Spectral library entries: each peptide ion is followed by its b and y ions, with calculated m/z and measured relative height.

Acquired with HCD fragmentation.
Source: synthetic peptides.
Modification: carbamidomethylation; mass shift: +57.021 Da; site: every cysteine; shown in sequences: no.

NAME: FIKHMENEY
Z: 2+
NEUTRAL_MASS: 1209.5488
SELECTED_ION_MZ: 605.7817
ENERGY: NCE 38
peak_mz  INTENSITY %  ion
182.0812  100.0  y1
261.1598  16.0  b2
311.1237  4.0  y2
329.1807  2.0  b5(2+)
393.7020  10.0  b6(2+)
450.7234  11.0  b7(2+)
515.2448  5.0  b8(2+)
526.3137  12.0  b4
657.3541  21.0  b5
786.3967  33.0  b6
822.3087  12.0  y6
900.4396  13.0  b7
950.4036  16.0  y7
1029.4822  4.0  b8
1063.4877  2.0  y8

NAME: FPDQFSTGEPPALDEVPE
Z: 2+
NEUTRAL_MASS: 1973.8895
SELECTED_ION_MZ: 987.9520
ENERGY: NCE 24
peak_mz  INTENSITY %  ion
245.1132  100.0  y2
344.1816  2.0  y3
635.2824  2.0  b5
869.4251  1.0  y8
966.4778  14.0  y9
1009.4261  29.0  b9
1106.4789  1.0  b10
1274.5688  4.0  b12
1387.6528  3.0  b13
1631.7224  3.0  b15
1730.7908  21.0  b16

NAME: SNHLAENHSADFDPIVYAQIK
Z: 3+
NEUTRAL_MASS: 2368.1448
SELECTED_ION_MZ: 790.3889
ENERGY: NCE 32
peak_mz  INTENSITY %  ion
147.1128  23.0  y1
202.0822  8.0  b2
260.1969  28.0  y2
339.1411  100.0  b3
388.2554  17.0  y3
452.2252  48.0  b4
459.2926  43.0  y4
466.2842  21.0  y8(2+)
495.7230  20.0  b9(2+)
523.2623  18.0  b5
531.2416  9.0  b10(2+)
588.7551  38.0  b11(2+)
622.3559  58.0  y5
652.3049  20.0  b6
662.2892  5.0  b12(2+)
719.8027  78.0  b13(2+)
721.4243  55.0  y6
766.3478  22.0  b7
768.3291  41.0  b14(2+)
802.4094  9.0  y14(2+)
824.8712  24.0  b15(2+)
834.5084  18.0  y7
874.4053  15.0  b16(2+)
903.4067  8.0  b8
931.5612  100.0  y8
955.9370  4.0  b17(2+)
959.4707  8.0  y17(2+)
990.4388  3.0  b9
991.4556  4.0  b18(2+)
1016.0128  7.0  y18(2+)
1046.5880  24.0  y9
1176.5028  7.0  b11
1193.6565  11.0  y10
1308.6835  14.0  y11
1379.7206  14.0  y12
1438.5981  16.0  b13
1466.7526  10.0  y13

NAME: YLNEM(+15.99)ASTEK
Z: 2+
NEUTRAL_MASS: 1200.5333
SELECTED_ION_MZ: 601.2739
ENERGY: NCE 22
peak_mz  INTENSITY %  ion
147.1128  8.0  y1
276.1554  6.0  y2
277.1547  100.0  b2
377.2031  10.0  y3
391.1976  17.0  b3
463.2002  41.0  y8(2+)
464.2351  13.0  y4
519.7422  23.0  y9(2+)
520.2402  16.0  b4
535.2722  14.0  y5
667.2756  4.0  b5
682.3076  14.0  y6
738.3127  4.0  b6
811.3502  17.0  y7
825.3447  2.0  b7
925.3931  99.0  y8
926.3924  32.0  b8
1038.4772  7.0  y9
1055.4351  2.0  b9

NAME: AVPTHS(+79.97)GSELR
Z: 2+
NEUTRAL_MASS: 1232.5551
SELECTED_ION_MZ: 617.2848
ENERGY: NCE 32
peak_mz  INTENSITY %  ion
171.1128  10.0  b2
175.1190  12.0  y1
288.2030  15.0  y2
433.1818  30.0  y7(2+)
483.7057  7.0  y8(2+)
504.2776  2.0  y4
532.2321  100.0  y9(2+)
561.2991  13.0  y5
581.7662  5.0  y10(2+)
728.2975  8.0  y6
865.3564  2.0  y7
1063.4568  11.0  y9

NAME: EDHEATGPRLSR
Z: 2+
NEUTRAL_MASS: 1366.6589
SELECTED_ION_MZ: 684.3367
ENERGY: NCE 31
peak_mz  INTENSITY %  ion
175.1190  6.0  y1
262.1510  1.0  y2
382.1357  4.0  b3
429.2512  6.0  y8(2+)
493.7725  2.0  y9(2+)
511.1783  5.0  b4
562.3020  100.0  y10(2+)
582.2155  2.0  b5
619.8154  7.0  y11(2+)
786.4581  2.0  y7
857.4952  4.0  y8
986.5378  1.0  y9
1193.5546  3.0  b11

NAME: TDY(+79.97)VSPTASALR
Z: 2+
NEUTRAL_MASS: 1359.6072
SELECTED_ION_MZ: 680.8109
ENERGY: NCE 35
peak_mz  INTENSITY %  ion
175.1190  14.0  y1
217.0819  28.0  b2
288.2030  3.0  y2
358.2085  3.0  y7(2+)
359.2401  3.0  y3
446.2722  8.0  y4
460.1116  74.0  b3
517.3093  6.0  y5
559.1800  6.0  b4
618.3569  8.0  y6
646.2120  1.0  b5
715.4097  96.0  y7
802.4418  100.0  y8
901.5101  32.0  y9
1144.5398  16.0  y10